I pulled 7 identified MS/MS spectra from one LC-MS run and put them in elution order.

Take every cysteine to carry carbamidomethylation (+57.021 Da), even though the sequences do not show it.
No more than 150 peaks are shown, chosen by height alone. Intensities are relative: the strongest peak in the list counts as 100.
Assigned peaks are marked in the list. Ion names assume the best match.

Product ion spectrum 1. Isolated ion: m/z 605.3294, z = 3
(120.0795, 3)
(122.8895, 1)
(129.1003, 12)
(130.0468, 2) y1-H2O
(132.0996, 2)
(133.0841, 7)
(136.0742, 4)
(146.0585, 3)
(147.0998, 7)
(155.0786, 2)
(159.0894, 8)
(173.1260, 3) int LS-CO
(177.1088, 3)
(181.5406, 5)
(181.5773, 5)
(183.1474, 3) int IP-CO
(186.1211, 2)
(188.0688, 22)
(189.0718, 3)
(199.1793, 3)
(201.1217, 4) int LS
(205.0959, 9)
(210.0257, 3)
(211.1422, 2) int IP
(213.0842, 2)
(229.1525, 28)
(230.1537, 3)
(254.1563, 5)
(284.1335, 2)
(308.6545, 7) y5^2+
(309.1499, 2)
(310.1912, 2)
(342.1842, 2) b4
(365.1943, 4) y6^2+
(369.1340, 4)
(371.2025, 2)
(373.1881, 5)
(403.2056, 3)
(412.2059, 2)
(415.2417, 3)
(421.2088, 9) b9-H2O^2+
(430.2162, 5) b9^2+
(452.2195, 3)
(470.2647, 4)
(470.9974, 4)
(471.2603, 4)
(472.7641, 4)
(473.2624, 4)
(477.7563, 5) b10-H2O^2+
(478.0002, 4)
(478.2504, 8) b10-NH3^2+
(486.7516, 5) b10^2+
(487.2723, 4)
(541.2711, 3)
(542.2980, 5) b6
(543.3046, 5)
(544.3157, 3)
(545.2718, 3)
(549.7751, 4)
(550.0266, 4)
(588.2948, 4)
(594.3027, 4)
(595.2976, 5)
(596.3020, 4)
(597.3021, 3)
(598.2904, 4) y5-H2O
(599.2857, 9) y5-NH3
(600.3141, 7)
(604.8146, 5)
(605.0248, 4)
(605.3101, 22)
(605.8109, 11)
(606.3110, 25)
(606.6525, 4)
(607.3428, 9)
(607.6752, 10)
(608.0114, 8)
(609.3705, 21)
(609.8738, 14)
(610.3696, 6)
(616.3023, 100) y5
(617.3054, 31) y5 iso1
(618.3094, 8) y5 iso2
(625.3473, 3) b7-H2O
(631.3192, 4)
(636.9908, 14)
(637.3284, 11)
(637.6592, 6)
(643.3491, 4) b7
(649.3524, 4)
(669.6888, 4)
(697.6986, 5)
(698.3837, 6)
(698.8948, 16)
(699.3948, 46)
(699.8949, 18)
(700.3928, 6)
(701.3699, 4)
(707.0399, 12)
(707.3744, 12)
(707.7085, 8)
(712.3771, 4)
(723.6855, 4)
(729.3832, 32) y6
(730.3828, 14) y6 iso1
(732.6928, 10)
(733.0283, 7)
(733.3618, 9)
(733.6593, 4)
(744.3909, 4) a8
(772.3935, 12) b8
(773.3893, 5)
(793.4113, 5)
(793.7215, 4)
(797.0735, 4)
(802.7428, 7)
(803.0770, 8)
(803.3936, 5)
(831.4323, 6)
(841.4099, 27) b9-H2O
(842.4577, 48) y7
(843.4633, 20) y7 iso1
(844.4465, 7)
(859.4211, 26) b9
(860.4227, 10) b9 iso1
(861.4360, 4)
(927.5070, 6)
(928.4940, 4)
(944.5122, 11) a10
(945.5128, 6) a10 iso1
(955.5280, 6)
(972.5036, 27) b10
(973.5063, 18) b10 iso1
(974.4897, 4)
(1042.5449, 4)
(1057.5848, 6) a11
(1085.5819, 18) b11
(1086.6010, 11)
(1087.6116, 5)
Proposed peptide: GARGLSTESILIPRQSE
Est. probability: 99%
Chemical formula: C76H132N24O27
Theoretical neutral mass: 1812.9694 Da

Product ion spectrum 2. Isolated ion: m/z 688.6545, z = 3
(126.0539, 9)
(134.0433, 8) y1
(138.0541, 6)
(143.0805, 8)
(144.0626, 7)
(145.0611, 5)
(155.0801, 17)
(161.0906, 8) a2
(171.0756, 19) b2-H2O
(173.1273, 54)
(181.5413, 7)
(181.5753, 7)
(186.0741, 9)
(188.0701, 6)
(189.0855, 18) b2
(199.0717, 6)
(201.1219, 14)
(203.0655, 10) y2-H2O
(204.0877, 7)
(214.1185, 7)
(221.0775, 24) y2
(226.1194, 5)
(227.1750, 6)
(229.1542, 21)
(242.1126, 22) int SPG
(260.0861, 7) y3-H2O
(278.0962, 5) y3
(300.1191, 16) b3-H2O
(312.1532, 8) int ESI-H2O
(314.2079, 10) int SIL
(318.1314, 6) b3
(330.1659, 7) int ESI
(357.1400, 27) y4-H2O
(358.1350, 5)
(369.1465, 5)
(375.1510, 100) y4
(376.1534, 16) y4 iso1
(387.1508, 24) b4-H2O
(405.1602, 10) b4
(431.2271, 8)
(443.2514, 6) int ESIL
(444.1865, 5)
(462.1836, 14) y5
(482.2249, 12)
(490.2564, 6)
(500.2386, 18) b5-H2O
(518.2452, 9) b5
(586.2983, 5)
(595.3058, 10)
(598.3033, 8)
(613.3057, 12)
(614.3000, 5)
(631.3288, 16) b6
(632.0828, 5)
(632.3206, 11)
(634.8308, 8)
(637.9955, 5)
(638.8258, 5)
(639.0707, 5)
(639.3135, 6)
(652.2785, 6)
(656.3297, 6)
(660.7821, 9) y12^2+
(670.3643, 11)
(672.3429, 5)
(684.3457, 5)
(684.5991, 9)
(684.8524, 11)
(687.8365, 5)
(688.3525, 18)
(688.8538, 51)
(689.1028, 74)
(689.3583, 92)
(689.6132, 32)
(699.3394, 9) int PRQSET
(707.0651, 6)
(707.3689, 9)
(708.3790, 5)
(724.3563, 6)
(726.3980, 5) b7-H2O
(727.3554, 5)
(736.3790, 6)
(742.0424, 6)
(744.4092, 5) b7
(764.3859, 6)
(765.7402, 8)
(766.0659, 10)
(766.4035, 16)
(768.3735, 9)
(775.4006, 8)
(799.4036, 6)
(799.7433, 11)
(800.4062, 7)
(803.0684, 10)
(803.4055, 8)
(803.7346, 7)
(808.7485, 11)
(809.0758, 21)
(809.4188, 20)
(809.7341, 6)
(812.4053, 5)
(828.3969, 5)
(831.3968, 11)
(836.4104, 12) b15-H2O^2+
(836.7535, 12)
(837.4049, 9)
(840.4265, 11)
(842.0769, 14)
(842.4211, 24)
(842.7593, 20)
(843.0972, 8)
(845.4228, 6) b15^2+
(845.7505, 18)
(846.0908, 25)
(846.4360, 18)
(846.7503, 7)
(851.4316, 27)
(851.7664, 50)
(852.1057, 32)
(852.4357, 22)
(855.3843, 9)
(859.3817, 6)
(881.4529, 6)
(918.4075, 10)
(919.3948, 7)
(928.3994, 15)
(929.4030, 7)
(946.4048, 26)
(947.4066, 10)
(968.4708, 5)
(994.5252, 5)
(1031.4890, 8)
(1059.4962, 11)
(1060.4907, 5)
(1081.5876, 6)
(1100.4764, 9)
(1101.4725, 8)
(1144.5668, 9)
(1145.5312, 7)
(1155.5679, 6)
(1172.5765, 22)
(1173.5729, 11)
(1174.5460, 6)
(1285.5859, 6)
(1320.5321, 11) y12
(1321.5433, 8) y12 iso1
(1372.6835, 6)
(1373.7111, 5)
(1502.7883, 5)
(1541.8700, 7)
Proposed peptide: STESILIPRQSETCSPGSD
Est. probability: 99%
Chemical formula: C83H138N24O35S
Theoretical neutral mass: 2062.9477 Da

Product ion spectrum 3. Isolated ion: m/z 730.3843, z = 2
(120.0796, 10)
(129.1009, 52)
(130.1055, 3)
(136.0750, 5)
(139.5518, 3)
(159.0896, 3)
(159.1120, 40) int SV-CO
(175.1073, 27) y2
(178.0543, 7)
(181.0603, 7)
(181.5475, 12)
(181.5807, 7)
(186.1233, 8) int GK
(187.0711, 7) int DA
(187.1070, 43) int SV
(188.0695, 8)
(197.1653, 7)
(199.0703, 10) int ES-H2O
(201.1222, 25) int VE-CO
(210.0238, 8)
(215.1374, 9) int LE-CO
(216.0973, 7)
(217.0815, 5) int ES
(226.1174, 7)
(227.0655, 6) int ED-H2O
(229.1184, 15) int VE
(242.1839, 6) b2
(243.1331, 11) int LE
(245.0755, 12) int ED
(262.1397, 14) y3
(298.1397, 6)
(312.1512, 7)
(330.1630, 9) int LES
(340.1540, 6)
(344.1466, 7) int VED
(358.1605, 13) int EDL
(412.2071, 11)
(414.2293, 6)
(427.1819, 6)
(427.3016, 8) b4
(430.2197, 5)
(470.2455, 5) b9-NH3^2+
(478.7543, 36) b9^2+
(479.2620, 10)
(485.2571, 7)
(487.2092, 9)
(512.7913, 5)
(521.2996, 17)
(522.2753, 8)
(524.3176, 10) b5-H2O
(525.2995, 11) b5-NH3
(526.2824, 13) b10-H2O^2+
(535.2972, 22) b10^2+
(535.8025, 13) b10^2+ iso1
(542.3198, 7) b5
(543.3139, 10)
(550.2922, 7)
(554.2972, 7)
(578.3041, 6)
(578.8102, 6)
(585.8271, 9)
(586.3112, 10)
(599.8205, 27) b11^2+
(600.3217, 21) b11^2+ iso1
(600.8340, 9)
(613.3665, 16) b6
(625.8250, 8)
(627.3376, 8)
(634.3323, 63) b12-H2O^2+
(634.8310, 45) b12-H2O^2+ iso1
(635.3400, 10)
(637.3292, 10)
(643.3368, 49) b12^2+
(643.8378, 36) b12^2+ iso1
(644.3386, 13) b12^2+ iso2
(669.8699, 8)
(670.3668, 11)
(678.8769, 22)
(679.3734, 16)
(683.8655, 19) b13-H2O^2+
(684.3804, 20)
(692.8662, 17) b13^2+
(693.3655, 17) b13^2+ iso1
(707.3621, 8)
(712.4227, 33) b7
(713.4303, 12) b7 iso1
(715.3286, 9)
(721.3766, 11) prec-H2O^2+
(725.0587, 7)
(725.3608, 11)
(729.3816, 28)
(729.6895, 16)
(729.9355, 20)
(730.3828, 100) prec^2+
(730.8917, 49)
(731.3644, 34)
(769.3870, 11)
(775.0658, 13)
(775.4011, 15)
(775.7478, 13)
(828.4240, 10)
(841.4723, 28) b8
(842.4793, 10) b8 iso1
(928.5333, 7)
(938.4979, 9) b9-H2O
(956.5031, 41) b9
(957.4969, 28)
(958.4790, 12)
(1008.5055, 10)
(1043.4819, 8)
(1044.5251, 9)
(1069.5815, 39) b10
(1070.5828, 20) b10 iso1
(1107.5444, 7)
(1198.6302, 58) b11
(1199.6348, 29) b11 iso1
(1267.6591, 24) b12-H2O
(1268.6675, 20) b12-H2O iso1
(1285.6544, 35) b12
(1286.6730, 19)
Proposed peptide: KLGKDAVEDLESVG
Est. probability: 99%
Chemical formula: C62H106N16O24
Theoretical neutral mass: 1458.7566 Da
Organism: Homo sapiens

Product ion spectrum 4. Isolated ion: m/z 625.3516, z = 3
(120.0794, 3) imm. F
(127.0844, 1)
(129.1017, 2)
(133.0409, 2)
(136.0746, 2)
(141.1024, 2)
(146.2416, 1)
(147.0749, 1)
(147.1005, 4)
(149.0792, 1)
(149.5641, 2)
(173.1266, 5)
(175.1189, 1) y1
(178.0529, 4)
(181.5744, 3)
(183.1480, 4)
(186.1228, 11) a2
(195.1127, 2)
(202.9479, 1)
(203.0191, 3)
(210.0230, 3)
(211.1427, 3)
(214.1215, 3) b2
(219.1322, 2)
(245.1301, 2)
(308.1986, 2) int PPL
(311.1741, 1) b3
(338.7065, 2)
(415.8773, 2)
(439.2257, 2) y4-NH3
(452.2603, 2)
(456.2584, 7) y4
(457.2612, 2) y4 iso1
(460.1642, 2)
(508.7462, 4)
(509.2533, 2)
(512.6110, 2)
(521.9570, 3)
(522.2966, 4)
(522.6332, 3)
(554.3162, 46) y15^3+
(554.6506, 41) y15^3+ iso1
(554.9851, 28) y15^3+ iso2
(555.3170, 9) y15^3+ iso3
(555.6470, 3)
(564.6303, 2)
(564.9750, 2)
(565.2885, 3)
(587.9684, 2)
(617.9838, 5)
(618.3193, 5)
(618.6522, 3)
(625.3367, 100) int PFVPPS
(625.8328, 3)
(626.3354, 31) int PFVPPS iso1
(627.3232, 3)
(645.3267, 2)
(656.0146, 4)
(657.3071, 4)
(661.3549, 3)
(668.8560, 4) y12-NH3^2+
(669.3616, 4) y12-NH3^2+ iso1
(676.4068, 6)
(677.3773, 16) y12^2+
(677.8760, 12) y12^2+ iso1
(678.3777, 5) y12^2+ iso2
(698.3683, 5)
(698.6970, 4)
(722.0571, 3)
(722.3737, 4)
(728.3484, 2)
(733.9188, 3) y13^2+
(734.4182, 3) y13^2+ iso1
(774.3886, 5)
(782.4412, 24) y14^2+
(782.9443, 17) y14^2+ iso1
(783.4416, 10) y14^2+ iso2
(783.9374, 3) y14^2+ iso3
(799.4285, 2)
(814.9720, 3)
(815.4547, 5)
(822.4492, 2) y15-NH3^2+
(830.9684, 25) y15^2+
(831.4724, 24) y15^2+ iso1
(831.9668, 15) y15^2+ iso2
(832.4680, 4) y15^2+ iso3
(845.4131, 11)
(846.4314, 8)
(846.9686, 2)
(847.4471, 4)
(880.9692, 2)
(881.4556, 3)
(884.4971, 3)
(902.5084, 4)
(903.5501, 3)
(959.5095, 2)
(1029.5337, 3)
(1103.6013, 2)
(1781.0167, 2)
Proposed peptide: NVPPLPPRGFPFVPPSR
Est. probability: 90%
Chemical formula: C90H136N24O20
Theoretical neutral mass: 1873.0363 Da
Organism: Homo sapiens

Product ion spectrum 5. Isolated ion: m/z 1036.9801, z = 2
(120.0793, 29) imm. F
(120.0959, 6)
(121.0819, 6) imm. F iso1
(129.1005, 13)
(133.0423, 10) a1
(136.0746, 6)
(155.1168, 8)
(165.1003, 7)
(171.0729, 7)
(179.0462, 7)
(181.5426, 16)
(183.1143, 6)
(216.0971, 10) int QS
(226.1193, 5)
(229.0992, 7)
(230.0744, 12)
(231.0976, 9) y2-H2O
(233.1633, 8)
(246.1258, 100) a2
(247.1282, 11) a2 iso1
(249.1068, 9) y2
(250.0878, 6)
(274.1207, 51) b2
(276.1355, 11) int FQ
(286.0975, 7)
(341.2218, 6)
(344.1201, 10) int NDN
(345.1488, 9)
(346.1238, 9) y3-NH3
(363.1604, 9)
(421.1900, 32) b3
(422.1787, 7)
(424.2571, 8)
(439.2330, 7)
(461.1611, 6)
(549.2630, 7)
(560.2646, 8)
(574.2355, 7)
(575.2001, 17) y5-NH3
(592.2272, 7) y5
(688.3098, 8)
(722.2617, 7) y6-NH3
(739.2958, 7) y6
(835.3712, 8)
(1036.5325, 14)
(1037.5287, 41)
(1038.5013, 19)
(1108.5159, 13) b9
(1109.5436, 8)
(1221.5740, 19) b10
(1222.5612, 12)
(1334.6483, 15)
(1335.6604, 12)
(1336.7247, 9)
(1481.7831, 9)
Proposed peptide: CLFQSETKNLLFNDNTE
Est. probability: 90%
Chemical formula: C89H137N23O32S
Theoretical neutral mass: 2071.9521 Da
Organism: Homo sapiens

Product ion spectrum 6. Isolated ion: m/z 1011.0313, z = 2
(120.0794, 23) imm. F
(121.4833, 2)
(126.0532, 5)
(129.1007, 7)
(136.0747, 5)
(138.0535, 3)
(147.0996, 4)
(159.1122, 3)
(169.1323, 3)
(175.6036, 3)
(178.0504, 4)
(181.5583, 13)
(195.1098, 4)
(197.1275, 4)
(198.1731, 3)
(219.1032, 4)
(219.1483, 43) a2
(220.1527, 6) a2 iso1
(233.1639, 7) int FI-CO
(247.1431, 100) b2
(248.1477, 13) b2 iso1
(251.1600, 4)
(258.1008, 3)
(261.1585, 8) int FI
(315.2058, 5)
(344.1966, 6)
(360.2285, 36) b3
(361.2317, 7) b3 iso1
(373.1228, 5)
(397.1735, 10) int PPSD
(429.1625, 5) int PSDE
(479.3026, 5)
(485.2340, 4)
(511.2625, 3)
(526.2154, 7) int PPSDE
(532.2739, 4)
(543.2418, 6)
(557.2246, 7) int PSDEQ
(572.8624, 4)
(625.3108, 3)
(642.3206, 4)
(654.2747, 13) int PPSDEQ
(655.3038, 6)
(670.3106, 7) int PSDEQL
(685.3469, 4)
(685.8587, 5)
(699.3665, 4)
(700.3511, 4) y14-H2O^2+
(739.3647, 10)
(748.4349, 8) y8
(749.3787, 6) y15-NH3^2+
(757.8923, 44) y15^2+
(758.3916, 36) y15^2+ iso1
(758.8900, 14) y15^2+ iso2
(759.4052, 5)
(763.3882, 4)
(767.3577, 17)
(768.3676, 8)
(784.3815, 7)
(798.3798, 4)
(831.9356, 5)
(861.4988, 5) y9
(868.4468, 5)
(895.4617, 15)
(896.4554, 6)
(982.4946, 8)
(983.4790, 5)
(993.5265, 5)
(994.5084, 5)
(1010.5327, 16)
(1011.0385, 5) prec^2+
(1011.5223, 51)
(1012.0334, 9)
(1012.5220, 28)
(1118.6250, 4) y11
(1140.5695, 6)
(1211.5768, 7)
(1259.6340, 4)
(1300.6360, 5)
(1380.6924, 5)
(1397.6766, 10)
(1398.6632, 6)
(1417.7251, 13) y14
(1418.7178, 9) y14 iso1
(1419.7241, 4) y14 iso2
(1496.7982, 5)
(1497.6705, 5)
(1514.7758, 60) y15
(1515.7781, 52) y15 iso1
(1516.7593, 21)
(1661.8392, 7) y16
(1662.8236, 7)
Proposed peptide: VFIFPPSDEQLKSGTASVV
Est. probability: 90%
Chemical formula: C93H145N21O29
Theoretical neutral mass: 2020.0517 Da

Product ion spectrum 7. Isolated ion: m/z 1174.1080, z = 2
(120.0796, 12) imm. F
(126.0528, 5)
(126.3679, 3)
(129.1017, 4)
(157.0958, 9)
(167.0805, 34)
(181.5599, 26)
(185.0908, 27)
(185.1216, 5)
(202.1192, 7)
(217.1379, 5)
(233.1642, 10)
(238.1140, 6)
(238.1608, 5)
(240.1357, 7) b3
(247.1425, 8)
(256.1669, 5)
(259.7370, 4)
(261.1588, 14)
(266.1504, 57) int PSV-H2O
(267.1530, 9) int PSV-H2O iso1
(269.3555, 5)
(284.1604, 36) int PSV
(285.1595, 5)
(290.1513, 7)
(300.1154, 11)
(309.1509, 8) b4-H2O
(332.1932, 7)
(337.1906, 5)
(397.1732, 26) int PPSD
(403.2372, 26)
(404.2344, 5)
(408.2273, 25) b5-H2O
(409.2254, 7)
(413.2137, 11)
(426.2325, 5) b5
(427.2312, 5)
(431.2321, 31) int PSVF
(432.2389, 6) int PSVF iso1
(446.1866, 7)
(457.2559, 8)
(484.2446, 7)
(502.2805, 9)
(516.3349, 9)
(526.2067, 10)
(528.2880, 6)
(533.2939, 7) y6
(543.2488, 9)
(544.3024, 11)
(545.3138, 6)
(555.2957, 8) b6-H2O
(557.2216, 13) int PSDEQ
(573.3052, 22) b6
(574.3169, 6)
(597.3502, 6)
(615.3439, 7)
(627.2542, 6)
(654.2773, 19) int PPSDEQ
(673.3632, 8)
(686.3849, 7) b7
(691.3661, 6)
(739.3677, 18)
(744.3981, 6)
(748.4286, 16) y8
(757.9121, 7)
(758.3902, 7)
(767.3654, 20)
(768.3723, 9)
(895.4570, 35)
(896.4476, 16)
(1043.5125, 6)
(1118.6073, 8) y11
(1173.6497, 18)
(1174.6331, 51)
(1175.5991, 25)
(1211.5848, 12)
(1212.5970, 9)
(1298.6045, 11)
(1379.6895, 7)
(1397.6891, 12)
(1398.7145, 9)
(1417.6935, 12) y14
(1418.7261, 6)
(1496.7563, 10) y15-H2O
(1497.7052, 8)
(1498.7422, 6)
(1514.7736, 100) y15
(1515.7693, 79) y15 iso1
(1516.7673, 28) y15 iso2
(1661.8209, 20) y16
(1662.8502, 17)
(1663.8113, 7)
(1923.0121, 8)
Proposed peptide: AAPSVFIFPPSDEQLKSGTASVV
Est. probability: 90%
Chemical formula: C107H167N25O34
Theoretical neutral mass: 2346.2107 Da

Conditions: Material from Homo sapiens was analysed. Endogenous (native) tear fluid peptides were profiled to characterise circulating O-glycopeptides and how O-glycan proximity affects proteolytic cleavage. Tear fluid from two individual donors and one pooled sample was analysed label-free without enzymatic digestion. Experimental condition: material: tear fluid; extract: endogenous peptides (10 kDa filtrate). Digestion: none; peptides measured without protease treatment. Spectra were recorded on Orbitrap Eclipse using HCD fragmentation.